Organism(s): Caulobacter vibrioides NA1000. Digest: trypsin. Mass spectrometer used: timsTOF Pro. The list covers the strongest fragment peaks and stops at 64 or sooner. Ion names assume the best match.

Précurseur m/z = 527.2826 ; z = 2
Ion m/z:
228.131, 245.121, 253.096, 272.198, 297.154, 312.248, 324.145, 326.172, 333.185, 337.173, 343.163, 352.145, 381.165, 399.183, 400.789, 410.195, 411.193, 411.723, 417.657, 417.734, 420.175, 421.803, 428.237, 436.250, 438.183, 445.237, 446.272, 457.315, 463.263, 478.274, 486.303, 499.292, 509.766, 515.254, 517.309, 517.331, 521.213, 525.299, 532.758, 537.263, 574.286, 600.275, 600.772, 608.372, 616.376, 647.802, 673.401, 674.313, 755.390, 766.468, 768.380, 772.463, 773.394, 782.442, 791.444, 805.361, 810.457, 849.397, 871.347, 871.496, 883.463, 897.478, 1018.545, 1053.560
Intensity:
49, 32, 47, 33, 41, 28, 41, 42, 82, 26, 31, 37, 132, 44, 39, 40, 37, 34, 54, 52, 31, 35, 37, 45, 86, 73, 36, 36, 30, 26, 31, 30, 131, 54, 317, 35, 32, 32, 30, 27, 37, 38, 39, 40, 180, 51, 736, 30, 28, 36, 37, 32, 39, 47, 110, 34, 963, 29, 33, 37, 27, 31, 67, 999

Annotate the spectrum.
y3 +ASR at 333.185, y4 +I at 446.272, y5 +A at 517.309, y6 +V at 616.376, y7 +G at 673.401, y8 +H at 810.457, b3 +GWH at 381.165, b4 +G at 438.183, b5 +V at 537.263, y2-17 at 245.121, y5-18 at 499.292, b4-18 at 420.175, a4 at 410.195, parent at 1053.560, internal-WH at 324.145

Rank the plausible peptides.
GWHGVAIASR (confidence 99%)

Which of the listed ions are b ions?
b3, b4 and b5.

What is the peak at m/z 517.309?
m/z 517.309 corresponds to y5, i.e. the last 5 residues (AIASR), charge 1+.

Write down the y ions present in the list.
y3, y4, y5, y6, y7 and y8.